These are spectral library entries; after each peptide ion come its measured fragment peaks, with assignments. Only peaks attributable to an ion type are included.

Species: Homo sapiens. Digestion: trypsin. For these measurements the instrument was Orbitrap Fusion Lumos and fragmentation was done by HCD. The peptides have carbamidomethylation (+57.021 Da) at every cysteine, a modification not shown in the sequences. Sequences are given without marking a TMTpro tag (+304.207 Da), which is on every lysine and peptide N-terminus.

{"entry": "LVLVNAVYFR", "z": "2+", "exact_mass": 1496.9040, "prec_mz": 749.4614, "mzs": [120.081, 136.076, 158.092, 175.119, 305.160, 305.214, 322.187, 390.303, 418.299, 468.224, 485.250, 517.367, 630.451, 729.519, 769.399, 843.562, 868.467, 914.599, 981.551, 1013.670, 1080.619], "intensities": [40, 43, 11, 56, 24, 50, 13, 39, 82, 21, 15, 54, 56, 31, 26, 29, 32, 50, 63, 31, 100], "ion": ["imm. F", "imm. Y", "y1-NH3", "y1", "y2-NH3", "cleaved tag", "y2", "a1", "b1", "y3-NH3", "y3", "b2", "b3", "b4", "y6", "b5", "y7", "b6", "y8", "b7", "y9"]}
Conf.: very high, 99%

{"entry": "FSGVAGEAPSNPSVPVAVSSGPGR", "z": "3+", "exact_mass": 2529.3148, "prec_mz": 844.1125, "mzs": [157.097, 167.081, 169.133, 185.092, 187.071, 197.128, 258.109, 268.165, 281.124, 299.135, 305.214, 424.288, 452.283, 463.756, 473.246, 539.315, 560.279, 596.336, 659.347, 667.409, 695.405, 730.385, 766.442, 823.464, 924.512, 926.505, 952.506, 1023.542, 1025.568, 1112.606, 1209.657, 1321.670, 1323.695, 1324.703, 1410.734, 1490.762, 1507.783], "intensities": [4, 9, 5, 9, 7, 5, 5, 6, 22, 16, 4, 5, 27, 4, 4, 5, 14, 10, 6, 4, 28, 13, 25, 13, 4, 100, 42, 56, 12, 10, 47, 10, 4, 5, 4, 4, 16], "ion": ["int GV", "int PS-H2O", "int VP-CO", "int PS", "int GE", "int VP", "int AGE", "int PVA", "int PSN-H2O", "int PSN", "cleaved tag", "a1", "b1", "y10^2", "y5", "b2", "y6", "b3", "y7", "a4", "b4", "y8", "b5", "b6", "a7", "y10", "b7", "b8", "y11", "y12", "y13", "b11", "y14", "y14 M+1", "y15", "y16-NH3", "y16"]}
Conf.: very high, 99%